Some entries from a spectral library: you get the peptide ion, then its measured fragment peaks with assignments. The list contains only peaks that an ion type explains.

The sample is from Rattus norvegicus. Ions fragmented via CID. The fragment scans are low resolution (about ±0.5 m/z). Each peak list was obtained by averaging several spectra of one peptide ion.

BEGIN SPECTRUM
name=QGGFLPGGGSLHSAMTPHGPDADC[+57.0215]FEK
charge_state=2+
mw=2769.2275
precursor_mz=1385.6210
# m/z (Th)	norm. int. (%)	annotation
583.30	45	y_4 or b_6-NH3
769.30	77	y_6
770.30	22	y_6 iso1
981.40	10	y_8
1038.40	41	y_9
1039.40	16	y_9 iso1
1091.40	16	b_12-NH3
1092.50	9	b_12-NH3 iso1
1134.40	100	y_22^2+
1175.40	22	y_10
1176.40	13	y_10 iso1
1178.50	14	b_13-NH3
1191.30	17	y_23^2+
1272.40	78	y_11
1273.50	46	y_11 iso1
1293.30	25	y_25^2+
1312.80	58	b_26^2+ or y_26-H2O^2+
1481.60	31	b_16-NH3
1482.50	19	b_16-NH3 iso1
1504.50	9	y_13
1505.50	7	y_13 iso1
1575.60	10	y_14
1662.60	24	y_15
1663.70	14	y_15 iso1
1799.60	12	y_16
1800.60	9	y_16 iso1
1984.80	74	b_21-NH3
1985.70	59	b_21-NH3 iso1
END SPECTRUM
ID confidence: almost certain

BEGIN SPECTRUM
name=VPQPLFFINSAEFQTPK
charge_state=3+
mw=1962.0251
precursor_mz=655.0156
# m/z (Th)	norm. int. (%)	annotation
345.20	47	y_3
473.30	22	y_4
511.40	16	y_9^2+
563.50	58	b_10-H2O^2+
567.80	13	y_10^2+
572.40	52	b_10^2+
598.90	88	b_11-H2O^2+
607.90	27	b_11^2+
620.40	80	y_5
621.40	15	y_5 iso1
632.50	17	y_11-H2O^2+
641.30	22	y_11^2+
672.30	21	b_12^2+
682.40	41	b_6
746.00	21	b_13^2+
749.40	100	y_6
750.40	21	y_6 iso1
820.40	33	y_7
829.40	48	b_7
830.50	14	b_7 iso1
860.60	79	b_15^2+
907.50	18	y_8
942.40	40	b_8
943.50	13	b_8 iso1
1056.50	19	b_9
END SPECTRUM
ID confidence: almost certain

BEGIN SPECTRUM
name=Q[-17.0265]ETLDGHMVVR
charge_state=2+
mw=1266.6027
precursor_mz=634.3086
# m/z (Th)	norm. int. (%)	annotation
274.30	11	y_2
342.20	11	b_3
349.70	11	y_6^2+
373.30	22	y_3
407.40	12	y_7^2+
437.20	4	b_4-H2O
463.90	10	y_8^2+
504.30	41	y_4
505.40	11	y_4 iso1
514.40	28	y_9^2+
625.50	100	precursor-H2O^2+
641.30	6	y_5
698.40	72	y_6
699.40	14	y_6 iso1
736.30	10	a_7
764.30	23	b_7
765.40	6	b_7 iso1
813.40	54	y_7
814.40	13	y_7 iso1
895.30	16	b_8
994.30	19	b_9
995.40	6	b_9 iso1
1093.40	19	b_10
1094.50	8	b_10 iso1
END SPECTRUM
ID confidence: almost certain

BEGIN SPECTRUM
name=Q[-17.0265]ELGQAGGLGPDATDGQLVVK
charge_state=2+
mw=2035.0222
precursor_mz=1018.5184
# m/z (Th)	norm. int. (%)	annotation
458.40	6	y_4
539.20	8	b_5
592.30	7	b_6-H2O
610.30	26	b_6
611.40	7	b_6 iso1
667.10	9	b_7
724.20	24	b_8
725.30	8	b_8 iso1
758.50	12	y_7
809.40	10	a_9
819.30	7	b_9-H2O
837.40	50	b_9
838.40	11	b_9 iso1
842.20	17	y_18^2+ or y_8-NH3
859.50	9	y_8
894.30	15	b_10
930.60	7	y_9
991.50	7	b_11
1142.60	24	y_11
1143.50	9	y_11 iso1
1181.60	10	y_12-H2O
1199.50	100	y_12
1200.50	37	y_12 iso1
1278.50	7	b_14
1312.70	10	y_13
1369.60	9	y_14
1426.70	24	y_15
1427.60	11	y_15 iso1
1497.70	14	y_16
1691.50	13	b_18
1692.60	8	b_18 iso1
1890.00	8	b_20
END SPECTRUM
ID confidence: almost certain